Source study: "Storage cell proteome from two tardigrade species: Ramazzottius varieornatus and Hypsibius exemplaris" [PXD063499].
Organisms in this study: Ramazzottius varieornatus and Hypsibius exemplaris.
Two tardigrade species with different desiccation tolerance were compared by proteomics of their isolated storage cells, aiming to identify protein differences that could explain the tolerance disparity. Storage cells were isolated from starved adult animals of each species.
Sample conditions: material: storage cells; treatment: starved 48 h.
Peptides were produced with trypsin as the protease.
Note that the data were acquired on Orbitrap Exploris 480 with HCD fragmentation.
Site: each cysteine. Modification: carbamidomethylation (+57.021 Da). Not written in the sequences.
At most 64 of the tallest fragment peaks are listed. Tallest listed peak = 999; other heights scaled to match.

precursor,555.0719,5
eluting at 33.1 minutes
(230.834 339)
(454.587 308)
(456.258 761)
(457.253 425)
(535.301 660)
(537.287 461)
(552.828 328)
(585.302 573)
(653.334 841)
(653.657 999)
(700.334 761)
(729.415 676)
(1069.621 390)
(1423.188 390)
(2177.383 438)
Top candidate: VREAEDNPDHPQADQPDKPSEVVAK
Chance of being right: 0.90
Mods: none | Elemental formula: C116H183N35O44 | Explained intensity: 51% | Protein: Uncharacterized protein (RvY_00942-1, A0A1D1UEJ7) | Protein positions: 104-128 | Species: Ramazzottius varieornatus | Measured neutral mass: 2770.323 Da
Ion assignments:
- 456.258: b4
- 535.301: y10++
- 585.302: b5
- 653.334: y18+++
- 700.334: b6
- 729.415: y7